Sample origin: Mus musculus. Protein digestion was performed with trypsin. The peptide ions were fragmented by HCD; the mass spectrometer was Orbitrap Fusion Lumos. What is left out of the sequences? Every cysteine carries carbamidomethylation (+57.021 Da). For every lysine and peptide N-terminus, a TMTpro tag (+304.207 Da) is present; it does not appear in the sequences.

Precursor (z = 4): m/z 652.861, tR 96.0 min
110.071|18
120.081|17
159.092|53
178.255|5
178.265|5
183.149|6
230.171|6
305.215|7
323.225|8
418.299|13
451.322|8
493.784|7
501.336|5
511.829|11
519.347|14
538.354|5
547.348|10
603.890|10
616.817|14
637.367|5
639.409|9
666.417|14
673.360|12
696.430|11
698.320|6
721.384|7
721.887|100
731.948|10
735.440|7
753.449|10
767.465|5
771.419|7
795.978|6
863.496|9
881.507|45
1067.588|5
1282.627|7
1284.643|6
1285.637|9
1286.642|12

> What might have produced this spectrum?
* ITFSQWVPLMDESYRK, probability 0.99

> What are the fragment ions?
y9²⁺ 721.89, immonium W 159.09, b5 881.51, immonium F 120.08, y7²⁺ 616.82, b2 519.35, b3 666.42, b1 418.30, y8²⁺ 673.36, b4 753.45, b5-H2O 863.50, y1 451.32, y10²⁺ 771.42, b4-H2O 735.44, tag ion 305.22, y5²⁺ 493.78, b2-H2O 501.34, b6 1067.59

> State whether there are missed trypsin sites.
The missed-cleavage count is 1, with no cut after R15.